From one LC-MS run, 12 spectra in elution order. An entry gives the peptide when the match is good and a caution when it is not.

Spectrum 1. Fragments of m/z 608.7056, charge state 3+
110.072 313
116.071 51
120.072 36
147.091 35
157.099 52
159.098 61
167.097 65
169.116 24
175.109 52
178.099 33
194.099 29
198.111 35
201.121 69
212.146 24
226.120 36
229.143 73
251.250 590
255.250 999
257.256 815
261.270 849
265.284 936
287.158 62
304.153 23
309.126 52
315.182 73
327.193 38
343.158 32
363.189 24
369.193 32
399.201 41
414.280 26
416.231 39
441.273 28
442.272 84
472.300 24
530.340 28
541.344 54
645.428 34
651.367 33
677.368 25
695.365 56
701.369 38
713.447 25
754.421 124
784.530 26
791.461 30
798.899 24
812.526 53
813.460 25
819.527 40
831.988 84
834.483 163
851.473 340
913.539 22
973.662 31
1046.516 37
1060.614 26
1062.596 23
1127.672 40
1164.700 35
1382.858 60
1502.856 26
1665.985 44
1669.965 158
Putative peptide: (tmtpro)-HVK(tmtpro)PPQLPSGR
Posterior probability: 55%
Could also be: something unlisted - 45%
Observed mass: 1823.095 Da
Peaks accounted for:
110.072: imm(H)
399.201: y4-NH3
414.280: a1
416.231: y4
442.272: b1
541.344: b2
754.421: y7
851.473: y8
973.662: b3
1382.858: y10

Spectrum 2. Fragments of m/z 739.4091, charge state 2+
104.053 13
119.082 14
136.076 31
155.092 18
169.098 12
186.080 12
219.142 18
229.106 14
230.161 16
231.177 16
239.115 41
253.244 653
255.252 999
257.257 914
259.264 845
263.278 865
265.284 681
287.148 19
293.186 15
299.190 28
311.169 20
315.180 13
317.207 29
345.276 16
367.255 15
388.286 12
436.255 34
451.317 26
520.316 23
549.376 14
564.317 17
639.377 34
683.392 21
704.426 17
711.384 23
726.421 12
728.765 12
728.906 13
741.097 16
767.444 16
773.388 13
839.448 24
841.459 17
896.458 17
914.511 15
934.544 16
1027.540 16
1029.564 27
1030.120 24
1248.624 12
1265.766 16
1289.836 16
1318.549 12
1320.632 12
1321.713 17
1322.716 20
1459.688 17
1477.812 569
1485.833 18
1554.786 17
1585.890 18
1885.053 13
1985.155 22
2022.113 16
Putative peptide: (tmtpro)-MQFQGMK(tmtpro)
Posterior probability: 75%
Could also be: something unlisted - 25%
Observed mass: 1476.804 Da
Peaks accounted for:
104.053: imm(M)
436.255: b1
451.317: y1
564.317: b2
639.377: y3
683.392: a3
711.384: b3
767.444: y4
839.448: b4
896.458: b5
914.511: y5
1477.812: precursor

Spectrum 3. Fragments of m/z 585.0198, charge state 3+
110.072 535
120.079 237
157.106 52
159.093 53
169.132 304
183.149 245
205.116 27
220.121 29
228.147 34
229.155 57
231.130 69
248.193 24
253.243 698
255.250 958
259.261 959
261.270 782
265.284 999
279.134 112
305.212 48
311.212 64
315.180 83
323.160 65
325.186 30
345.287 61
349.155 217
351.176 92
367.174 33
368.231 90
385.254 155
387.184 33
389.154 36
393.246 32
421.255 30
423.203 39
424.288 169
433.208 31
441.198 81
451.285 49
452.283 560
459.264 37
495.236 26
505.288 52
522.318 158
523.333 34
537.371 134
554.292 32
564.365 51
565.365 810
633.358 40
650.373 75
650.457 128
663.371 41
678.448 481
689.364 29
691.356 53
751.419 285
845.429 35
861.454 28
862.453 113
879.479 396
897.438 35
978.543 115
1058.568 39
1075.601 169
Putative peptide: (tmtpro)-FLIPVQTQHPIR
Posterior probability: 99%
Observed mass: 1752.038 Da
Peaks accounted for:
110.072: imm(H)
120.079: imm(F)
305.212: tag ion
325.186: int. PVQ
367.174: int. TQH
368.231: y3-NH3
385.254: y3
424.288: a1
452.283: b1
505.288: y4-NH3
522.318: y4
537.371: a2
554.292: int. PVQTQ
565.365: b2
650.373: y5
650.457: a3
678.448: b3
691.356: int. PVQTQH
751.419: y6
862.453: y7-NH3
879.479: y7
978.543: y8
1058.568: y9-NH3
1075.601: y9

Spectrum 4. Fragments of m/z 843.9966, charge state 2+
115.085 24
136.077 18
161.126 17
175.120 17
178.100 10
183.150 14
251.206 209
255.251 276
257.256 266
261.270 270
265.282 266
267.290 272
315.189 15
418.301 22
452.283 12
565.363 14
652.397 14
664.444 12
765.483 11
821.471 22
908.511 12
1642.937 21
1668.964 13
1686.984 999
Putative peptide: (tmtpro)-IAYLTPLPQPNR
Posterior probability: 85%
Could also be: something unlisted - 15%
Observed mass: 1685.979 Da
Peaks accounted for:
136.077: imm(Y)
175.120: y1
418.301: b1
652.397: b3
765.483: b4
821.471: y7

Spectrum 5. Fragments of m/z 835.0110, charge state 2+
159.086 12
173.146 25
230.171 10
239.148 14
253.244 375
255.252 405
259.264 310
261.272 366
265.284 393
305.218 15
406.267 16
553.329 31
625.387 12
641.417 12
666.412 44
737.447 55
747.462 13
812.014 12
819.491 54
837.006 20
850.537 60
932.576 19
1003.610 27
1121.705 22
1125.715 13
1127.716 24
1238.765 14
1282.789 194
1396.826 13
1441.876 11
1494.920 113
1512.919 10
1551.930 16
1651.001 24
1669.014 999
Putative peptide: (tmtpro)-TFIAIK(tmtpro)PDGV
Posterior probability: 90%
Observed mass: 1668.007 Da
Peaks accounted for:
406.267: b1
553.329: b2
666.412: b3
737.447: b4
819.491: y5
850.537: b5
932.576: y6
1003.610: y7
1494.920: b8
1551.930: b9
1669.014: precursor

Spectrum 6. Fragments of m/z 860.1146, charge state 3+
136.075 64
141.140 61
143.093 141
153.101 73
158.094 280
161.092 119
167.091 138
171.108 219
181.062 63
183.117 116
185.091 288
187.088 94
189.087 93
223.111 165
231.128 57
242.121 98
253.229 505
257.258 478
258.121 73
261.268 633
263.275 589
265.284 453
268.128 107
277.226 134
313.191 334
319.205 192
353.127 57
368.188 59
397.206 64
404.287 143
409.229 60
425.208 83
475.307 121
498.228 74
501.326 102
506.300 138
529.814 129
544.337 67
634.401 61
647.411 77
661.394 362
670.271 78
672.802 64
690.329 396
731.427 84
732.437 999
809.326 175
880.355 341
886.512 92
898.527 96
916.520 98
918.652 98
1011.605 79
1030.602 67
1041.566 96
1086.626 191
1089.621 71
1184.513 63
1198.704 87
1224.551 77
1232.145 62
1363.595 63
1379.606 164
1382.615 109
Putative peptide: (tmtpro)-VAWAPSIGLPTSTIASC(cam)SQDGR
Posterior probability: 90%
Taxon: Cricetulus griseus; Observed mass: 2577.322 Da
Peaks accounted for:
158.094: y1-NH3
404.287: b1
661.394: b3
732.437: b4
809.326: y7
880.355: y8
898.527: b6-H2O
916.520: b6
1011.605: b7-H2O
1086.626: b8
1379.606: y13

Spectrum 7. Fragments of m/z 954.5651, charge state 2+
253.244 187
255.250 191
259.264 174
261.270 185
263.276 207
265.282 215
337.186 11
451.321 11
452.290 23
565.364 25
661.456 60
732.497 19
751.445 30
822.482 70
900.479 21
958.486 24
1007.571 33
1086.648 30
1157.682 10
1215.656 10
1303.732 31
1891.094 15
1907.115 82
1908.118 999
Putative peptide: (tmtpro)-FLWAPEQAPLK(tmtpro)
Posterior probability: 90%
Taxon: Cricetulus griseus; Observed mass: 1907.116 Da
Peaks accounted for:
451.321: y1
565.364: b2
661.456: y3
732.497: y4
751.445: b3
822.482: b4
1086.648: y7
1157.682: y8
1908.118: precursor

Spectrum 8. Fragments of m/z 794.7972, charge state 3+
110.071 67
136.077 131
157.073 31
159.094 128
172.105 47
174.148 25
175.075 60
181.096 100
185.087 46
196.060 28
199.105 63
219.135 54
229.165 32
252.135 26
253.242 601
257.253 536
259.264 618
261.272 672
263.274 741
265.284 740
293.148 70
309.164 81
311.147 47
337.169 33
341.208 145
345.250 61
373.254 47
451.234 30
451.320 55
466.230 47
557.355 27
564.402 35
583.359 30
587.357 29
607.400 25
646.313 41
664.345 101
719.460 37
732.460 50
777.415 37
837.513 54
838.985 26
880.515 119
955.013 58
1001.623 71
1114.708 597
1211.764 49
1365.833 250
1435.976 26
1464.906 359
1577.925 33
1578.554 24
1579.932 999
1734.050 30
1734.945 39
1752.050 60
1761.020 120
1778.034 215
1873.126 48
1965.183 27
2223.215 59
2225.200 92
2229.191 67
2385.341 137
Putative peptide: (tmtpro)-K(tmtpro)YTLPPGVDPTLVSSSL
Posterior probability: 99%
Observed mass: 2381.370 Da
Peaks accounted for:
136.077: imm(Y)
219.135: y2
252.135: int. PPG
466.230: int. PPGVD
838.985: b10++
880.515: b11-H2O++
1001.623: b3
1114.708: b4
1211.764: b5
1365.833: b7
1464.906: b8
1579.932: b9
1761.020: b11-NH3
1778.034: b11
1873.126: b12-H2O

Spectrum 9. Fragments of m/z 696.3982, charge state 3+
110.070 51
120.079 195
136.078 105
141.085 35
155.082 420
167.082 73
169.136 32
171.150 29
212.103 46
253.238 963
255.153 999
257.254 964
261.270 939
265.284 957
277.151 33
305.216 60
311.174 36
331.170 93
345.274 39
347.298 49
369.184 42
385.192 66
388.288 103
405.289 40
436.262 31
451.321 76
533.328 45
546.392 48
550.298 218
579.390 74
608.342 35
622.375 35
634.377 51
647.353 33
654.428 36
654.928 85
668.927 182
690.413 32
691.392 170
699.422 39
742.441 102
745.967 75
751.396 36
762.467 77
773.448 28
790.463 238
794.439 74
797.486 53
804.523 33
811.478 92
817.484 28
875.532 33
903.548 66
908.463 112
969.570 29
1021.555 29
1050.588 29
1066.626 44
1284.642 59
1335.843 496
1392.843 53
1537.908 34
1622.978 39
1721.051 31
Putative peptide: (tmtpro)-MNPFNLPNLYQK(tmtpro)
Posterior probability: 80%
Could also be: something unlisted - 20%
Observed mass: 2086.173 Da
Peaks accounted for:
120.079: imm(F)
136.078: imm(Y)
305.216: tag ion
436.262: b1
451.321: y1
550.298: b2
647.353: b3
742.441: y3
908.463: b5
969.570: y5
1021.555: b6
1066.626: y6

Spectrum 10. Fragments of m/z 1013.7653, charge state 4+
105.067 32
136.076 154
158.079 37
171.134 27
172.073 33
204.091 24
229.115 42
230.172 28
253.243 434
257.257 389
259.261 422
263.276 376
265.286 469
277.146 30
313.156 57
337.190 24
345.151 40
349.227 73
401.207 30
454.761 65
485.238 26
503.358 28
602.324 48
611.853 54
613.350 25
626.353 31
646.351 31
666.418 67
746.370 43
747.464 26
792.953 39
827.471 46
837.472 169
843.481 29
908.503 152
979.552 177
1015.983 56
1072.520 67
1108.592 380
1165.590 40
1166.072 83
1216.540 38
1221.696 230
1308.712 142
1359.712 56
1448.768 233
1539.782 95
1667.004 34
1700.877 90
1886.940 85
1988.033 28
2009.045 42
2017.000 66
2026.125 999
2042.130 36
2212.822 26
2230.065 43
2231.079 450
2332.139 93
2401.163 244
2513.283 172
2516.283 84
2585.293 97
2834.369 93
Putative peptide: (tmtpro)-VVYGGGAAEISC(cam)ALAVSQ(-nh3)EADK(tmtpro)C(cam)PTLEQYAM(ox)R
Posterior probability: 20%
Could also be: (tmtpro)-VVYGGGAAEISC(cam)ALAVSQEADK(tmtpro)C(cam)PTLEQ(-nh3)YAM(ox)R - 15%; something unlisted - 65%
The site of the modification is ambiguous.
Observed mass: 4051.032 Da
Peaks accounted for, taking the likeliest candidate:
136.076: imm(Y)
172.073: int. GGG
401.207: int. AEIS
503.358: b2
666.418: b3
837.472: b6
908.503: b7
979.552: b8
1072.520: y26+++
1108.592: b9
1221.696: b10
1308.712: b11
1539.782: b13
2230.065: y16
2513.283: y19

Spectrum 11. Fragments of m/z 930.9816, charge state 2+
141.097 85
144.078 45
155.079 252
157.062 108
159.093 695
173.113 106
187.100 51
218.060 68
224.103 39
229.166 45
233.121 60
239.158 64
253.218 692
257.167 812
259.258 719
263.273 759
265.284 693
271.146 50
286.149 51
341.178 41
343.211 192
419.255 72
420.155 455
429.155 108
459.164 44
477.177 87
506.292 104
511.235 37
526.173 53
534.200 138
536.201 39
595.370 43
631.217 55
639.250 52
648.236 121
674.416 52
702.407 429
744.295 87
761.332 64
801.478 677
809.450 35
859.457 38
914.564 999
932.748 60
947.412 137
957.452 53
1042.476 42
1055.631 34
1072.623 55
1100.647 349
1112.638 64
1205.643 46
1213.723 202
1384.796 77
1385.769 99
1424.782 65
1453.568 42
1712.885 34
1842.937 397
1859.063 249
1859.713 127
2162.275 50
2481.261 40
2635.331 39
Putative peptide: (tmtpro)-NSPVVLWLNGGPGC(cam)S
Posterior probability: 99%
Observed mass: 1859.949 Da
Peaks accounted for:
159.093: imm(W)
218.060: int. GC(cam)
419.255: b1
420.155: y4
459.164: y5-H2O
477.177: y5
506.292: b2
534.200: y6
631.217: y7-NH3
648.236: y7
674.416: a4
702.407: b4
744.295: y8-NH3
761.332: y8
801.478: b5
914.564: b6
947.412: y9
1042.476: y10-H2O
1100.647: b7
1213.723: b8
1384.796: b10
1424.782: b11-NH3

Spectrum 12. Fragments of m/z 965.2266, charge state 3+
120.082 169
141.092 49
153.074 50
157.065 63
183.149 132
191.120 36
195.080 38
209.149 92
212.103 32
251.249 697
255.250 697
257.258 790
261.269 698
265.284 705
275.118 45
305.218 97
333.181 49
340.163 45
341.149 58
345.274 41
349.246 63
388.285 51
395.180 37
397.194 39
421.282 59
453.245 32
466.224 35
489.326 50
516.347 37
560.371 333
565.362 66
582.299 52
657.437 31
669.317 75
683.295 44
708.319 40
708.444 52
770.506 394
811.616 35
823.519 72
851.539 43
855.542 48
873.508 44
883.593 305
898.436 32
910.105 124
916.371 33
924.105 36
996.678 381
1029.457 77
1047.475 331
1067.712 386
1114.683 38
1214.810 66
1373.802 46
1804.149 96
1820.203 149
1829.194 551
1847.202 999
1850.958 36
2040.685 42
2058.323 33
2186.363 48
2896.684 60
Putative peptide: (tmtpro)-ALAPLLLAFVTK(tmtpro)PNGALESC(cam)SL
Posterior probability: 90%
Observed mass: 2892.658 Da
Peaks accounted for:
120.082: imm(F)
212.103: int. PN
340.163: int. PNGA
453.245: int. PNGAL
560.371: b3
708.319: y6
770.506: b5
883.593: b6
924.105: b12++
996.678: b7
1029.457: y10-H2O
1047.475: y10
1067.712: b8
1829.194: b12-H2O
1847.202: b12
2058.323: b14
2186.363: b16

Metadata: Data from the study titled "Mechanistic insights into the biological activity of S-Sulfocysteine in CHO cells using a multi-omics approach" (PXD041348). Sample source (organism): Cricetulus griseus. Proteins were cut into peptides with trypsin. What were the spectra measured on? timsTOF Pro.